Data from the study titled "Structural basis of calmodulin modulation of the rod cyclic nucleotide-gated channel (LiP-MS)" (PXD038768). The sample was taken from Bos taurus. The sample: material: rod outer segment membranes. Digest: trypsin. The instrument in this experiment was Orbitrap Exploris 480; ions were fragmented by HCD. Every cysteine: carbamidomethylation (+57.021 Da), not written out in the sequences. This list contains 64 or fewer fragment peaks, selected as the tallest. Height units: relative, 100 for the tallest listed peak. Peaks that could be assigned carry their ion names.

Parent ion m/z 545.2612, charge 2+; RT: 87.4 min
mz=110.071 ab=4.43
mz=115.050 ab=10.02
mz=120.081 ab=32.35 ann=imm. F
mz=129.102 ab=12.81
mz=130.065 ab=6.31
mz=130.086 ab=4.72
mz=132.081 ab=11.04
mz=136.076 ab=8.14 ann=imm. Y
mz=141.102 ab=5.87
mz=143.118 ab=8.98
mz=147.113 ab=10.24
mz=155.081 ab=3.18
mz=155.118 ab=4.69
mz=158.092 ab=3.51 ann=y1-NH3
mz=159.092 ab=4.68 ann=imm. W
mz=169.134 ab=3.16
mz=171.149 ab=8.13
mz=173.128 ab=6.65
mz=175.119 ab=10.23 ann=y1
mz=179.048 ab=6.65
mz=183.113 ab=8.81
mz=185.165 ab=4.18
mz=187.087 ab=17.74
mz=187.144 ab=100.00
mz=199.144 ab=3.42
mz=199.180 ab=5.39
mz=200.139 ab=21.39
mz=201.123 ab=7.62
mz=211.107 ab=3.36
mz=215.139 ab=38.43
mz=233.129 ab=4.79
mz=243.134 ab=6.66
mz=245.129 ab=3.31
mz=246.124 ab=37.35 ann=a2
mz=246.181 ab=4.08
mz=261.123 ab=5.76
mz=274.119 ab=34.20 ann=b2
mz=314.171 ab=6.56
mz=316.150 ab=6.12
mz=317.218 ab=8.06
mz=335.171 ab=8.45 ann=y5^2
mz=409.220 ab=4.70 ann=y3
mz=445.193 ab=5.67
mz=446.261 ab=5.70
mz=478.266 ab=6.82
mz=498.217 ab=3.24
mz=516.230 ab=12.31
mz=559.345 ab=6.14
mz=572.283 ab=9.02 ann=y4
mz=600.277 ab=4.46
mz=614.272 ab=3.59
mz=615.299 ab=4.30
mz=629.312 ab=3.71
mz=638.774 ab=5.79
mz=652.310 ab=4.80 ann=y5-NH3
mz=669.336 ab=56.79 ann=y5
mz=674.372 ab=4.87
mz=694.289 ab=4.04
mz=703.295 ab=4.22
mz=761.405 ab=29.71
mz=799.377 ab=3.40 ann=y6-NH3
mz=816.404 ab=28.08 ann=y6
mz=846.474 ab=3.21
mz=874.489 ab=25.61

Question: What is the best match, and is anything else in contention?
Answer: SWFPYYAR
Assignment confidence: high